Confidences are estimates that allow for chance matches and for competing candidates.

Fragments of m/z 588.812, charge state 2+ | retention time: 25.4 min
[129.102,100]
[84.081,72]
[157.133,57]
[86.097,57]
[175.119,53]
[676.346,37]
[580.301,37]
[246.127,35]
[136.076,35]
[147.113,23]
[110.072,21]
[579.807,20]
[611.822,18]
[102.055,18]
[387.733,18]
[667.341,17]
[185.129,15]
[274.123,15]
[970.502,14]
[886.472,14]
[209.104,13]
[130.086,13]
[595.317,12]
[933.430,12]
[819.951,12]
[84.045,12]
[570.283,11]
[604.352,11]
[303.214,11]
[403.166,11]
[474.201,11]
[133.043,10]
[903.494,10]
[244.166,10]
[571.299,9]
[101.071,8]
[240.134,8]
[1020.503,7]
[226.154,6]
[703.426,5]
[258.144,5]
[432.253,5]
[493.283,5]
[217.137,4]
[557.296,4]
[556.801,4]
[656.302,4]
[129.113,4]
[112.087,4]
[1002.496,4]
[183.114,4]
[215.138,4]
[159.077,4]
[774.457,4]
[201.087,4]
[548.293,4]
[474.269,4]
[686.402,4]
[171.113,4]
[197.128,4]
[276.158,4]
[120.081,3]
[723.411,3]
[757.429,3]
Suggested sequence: C[+57.0215]LEAVVSSRR, probability 99%
Formula: C47H85N17O16S; Explained intensity: 37%; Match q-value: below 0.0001; Protein: TATA-binding protein interacting (TIP20) domain-containing protein (A0A7M7G789); Position in protein: 357-366; Organism: Nasonia vitripennis; Measured neutral mass: 1175.609 Da
Marked peaks:
86.097: Imm-L/I
175.119: y1
580.301: prec-NH3^2
246.127: a2
579.807: prec-H2O^2
102.055: Imm-E
387.733: y7^2
274.123: b2
886.472: y8-NH3
84.045: Imm-E-H2O
604.352: y5
403.166: b3
474.201: b4
133.043: a1
903.494: y8
703.426: y6
129.113: Imm-R
112.087: Imm-R-NH3
1002.496: b9
774.457: y7
686.402: y6-NH3
757.429: y7-NH3

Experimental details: The sample analysed here came from Nasonia vitripennis. Enzymatic digestion was performed using trypsin. Data acquired on Q Exactive HF.